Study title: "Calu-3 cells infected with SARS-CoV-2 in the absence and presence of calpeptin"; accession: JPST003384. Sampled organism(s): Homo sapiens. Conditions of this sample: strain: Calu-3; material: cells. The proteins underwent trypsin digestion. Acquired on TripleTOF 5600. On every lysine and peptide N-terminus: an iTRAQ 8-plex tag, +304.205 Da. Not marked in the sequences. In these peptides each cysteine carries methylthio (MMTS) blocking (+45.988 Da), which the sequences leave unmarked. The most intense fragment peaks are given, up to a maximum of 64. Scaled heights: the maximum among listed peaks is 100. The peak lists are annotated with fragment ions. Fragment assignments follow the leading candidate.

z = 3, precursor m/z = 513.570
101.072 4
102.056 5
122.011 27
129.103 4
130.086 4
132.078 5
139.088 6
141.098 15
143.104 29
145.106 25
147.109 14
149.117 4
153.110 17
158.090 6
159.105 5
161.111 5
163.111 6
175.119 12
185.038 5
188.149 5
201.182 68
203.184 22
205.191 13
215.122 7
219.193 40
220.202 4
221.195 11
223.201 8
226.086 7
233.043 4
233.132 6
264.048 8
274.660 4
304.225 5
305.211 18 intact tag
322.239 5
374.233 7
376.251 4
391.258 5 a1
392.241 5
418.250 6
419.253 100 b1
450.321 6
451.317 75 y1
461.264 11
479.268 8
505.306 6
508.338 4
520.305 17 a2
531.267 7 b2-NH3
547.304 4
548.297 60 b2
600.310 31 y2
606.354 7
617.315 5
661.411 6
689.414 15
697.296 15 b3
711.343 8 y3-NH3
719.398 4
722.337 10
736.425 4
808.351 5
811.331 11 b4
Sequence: NECNQCK [very strong, 99%]
Modifications: only the fixed ones; Explained intensity: 40%; Backbone bonds with an ion: 6 of 6; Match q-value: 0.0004; Protein match: RNA-binding protein FUS (FUS, P35637); Residues: 442-448; Protein's organism: Homo sapiens; Observed mass: 1537.688 Da